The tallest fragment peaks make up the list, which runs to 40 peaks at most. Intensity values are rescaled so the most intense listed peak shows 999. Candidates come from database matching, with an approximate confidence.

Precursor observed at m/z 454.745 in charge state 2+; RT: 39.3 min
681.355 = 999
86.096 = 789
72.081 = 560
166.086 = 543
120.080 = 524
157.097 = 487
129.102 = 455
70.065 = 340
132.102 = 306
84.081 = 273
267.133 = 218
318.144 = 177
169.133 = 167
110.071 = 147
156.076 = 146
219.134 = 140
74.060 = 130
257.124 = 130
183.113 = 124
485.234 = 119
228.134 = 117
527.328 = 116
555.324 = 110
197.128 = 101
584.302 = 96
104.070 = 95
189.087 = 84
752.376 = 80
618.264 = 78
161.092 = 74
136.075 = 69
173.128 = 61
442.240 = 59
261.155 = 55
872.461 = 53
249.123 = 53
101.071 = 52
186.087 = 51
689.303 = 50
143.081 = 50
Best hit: VGAPVEVTH 99%
Mods: none; Theoretical neutral mass: 907.4763 Da; Share of listed intensity explained: 48%; Bonds covered: 6 of 8; Protein match: Regulator of nonsense transcripts 1 (UPF1, Q92900)
Peaks accounted for: y6 at 681.355; Imm-V at 72.081; b2 at 157.097; a2 at 129.102; Imm-P at 70.065; internal PV-CO at 169.133; Imm-H at 110.071; y1 at 156.076; Imm-T at 74.060; y2 at 257.124; y4 at 485.234; b3 at 228.134; internal PV at 197.128; y5 at 584.302

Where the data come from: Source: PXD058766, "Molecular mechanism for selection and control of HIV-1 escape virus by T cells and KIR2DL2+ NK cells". Species in the dataset: Homo sapiens and Human immunodeficiency virus 1. Recorded for this sample: strain: CD4.221-C*12:02; material: B lymphoblastoid cells; treatment: HIV-1 NL4-3 infection; genotype: virus wild type; time: 3 days post infection; extract: HLA class I peptides (W6/32 immunoprecipitation); fraction: odd fraction pool. The analysis was done without digesting the sample with a protease. Source instrument: Q Exactive HF.